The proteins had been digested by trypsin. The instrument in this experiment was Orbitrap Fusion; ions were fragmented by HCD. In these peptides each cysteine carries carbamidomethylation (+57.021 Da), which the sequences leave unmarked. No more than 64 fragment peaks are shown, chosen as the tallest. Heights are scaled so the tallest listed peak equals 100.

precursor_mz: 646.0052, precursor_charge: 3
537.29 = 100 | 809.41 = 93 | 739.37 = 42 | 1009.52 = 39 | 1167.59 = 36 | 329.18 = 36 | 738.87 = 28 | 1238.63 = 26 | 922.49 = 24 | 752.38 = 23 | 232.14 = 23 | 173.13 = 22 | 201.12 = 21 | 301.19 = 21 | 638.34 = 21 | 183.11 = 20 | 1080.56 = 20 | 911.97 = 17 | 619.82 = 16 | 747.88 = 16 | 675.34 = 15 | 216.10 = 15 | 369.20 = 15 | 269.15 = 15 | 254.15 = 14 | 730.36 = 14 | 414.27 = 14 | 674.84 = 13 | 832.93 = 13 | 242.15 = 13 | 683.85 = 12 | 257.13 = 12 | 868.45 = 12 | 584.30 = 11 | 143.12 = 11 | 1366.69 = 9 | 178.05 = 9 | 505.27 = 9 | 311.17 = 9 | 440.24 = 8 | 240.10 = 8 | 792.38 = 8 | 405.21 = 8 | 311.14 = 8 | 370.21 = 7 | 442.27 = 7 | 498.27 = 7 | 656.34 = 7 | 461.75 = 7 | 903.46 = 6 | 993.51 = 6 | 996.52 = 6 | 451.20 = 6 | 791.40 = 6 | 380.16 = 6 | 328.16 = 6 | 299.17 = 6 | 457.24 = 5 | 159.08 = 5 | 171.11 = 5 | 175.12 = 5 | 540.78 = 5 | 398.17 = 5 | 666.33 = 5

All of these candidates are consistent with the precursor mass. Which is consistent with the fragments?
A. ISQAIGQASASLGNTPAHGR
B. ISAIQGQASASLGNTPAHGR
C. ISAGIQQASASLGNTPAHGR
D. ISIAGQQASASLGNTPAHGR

It is C, ISAGIQQASASLGNTPAHGR. Matching the b and y ions to the spectrum gives 26 for A, 26 for B, 29 for C and 27 for D.

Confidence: 0.99
Fragment ions:
143.12,internal-GI-CO
159.08,internal-SA
171.11,internal-GI
173.13,a2+
175.12,y1+
183.11,b2-H2O+
201.12,b2+
216.10,internal-NT
232.14,y2+
242.15,internal-IQ
254.15,b3-H2O+
257.13,internal-QQ
269.15,y5++
299.17,internal-GIQ
301.19,a4+
311.17,b4-H2O+
328.16,internal-QQA
329.18,b4+
369.20,y3+
370.21,internal-IQQ
405.21,y8++
414.27,a5+
440.24,y4+
442.27,b5+
461.75,y9++
505.27,y10++
537.29,y5+
540.78,y11++
584.30,y12++
619.82,y13++
638.34,y6+
674.84,y14-H2O++
675.34,y14-NH3++
683.85,y14++
738.87,y15-H2O++
739.37,y15-NH3++
747.88,y15++
752.38,y7+
791.40,y8-H2O+
792.38,y8-NH3+
809.41,y8+
832.93,y17++
868.45,y18++
903.46,y19-NH3++
911.97,y19++
922.49,y9+
996.52,b11-H2O+
1009.52,y10+
1080.56,y11+
1167.59,y12+
1238.63,y13+
1366.69,y14+